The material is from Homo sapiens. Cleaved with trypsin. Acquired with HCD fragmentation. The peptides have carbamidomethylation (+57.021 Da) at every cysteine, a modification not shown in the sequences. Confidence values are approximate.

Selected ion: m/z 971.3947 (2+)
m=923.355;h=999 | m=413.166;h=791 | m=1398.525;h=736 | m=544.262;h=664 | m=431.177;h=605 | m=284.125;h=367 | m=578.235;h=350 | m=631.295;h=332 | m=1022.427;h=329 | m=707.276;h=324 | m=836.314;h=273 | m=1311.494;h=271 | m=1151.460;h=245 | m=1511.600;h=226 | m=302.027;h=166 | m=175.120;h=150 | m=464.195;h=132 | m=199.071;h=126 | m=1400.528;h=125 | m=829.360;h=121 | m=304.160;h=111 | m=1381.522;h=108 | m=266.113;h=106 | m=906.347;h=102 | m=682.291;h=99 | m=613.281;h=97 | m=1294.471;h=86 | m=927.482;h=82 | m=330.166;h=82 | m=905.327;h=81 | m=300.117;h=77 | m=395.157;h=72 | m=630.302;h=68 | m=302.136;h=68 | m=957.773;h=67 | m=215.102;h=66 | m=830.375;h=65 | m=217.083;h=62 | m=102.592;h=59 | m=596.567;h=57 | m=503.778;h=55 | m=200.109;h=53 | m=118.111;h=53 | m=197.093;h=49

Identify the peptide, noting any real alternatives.
(ac)-ATSELSCEVSEENCER
ID confidence: 0.99

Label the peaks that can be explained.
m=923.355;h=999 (y(7)) | m=413.166;h=791 (b(4)-H2O) | m=1398.525;h=736 (y(11)) | m=544.262;h=664 (b(5)) | m=431.177;h=605 (b(4)) | m=284.125;h=367 (b(3)-H2O) | m=578.235;h=350 (y(4)) | m=631.295;h=332 (b(6)) | m=1022.427;h=329 (y(8)) | m=707.276;h=324 (y(5)) | m=836.314;h=273 (y(6)) | m=1311.494;h=271 (y(10)) | m=1151.460;h=245 (y(9)) | m=1511.600;h=226 (y(12)) | m=302.027;h=166 (?) | m=175.120;h=150 (y(1)) | m=464.195;h=132 (y(3)) | m=199.071;h=126 (internal SE-H2O) | m=1400.528;h=125 (?) | m=829.360;h=121 (?) | m=304.160;h=111 (y(2)) | m=1381.522;h=108 (y(11)-NH3) | m=266.113;h=106 (?) | m=906.347;h=102 (y(15)-NH3^2) | m=682.291;h=99 (?) | m=613.281;h=97 (b(6)-H2O) | m=1294.471;h=86 (y(10)-NH3) | m=927.482;h=82 (?) | m=330.166;h=82 (internal SEL) | m=905.327;h=81 (y(7)-H2O) | m=300.117;h=77 (?) | m=395.157;h=72 (?) | m=630.302;h=68 (?) | m=302.136;h=68 (b(3)) | m=957.773;h=67 (?) | m=215.102;h=66 (b(2)) | m=830.375;h=65 (?) | m=217.083;h=62 (internal SE) | m=102.592;h=59 (?) | m=596.567;h=57 (?) | m=503.778;h=55 (?) | m=200.109;h=53 (?) | m=118.111;h=53 (?) | m=197.093;h=49 (b(2)-H2O)

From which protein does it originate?
Telethonin (TCAP, O15273), residues 2 to 17.

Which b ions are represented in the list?
b2, b3, b4, b5 and b6.

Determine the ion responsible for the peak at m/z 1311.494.
m/z 1311.494 is y(10): the last 10 residues (CEVSEENCER), charge 1+.

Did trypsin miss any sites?
Zero missed sites.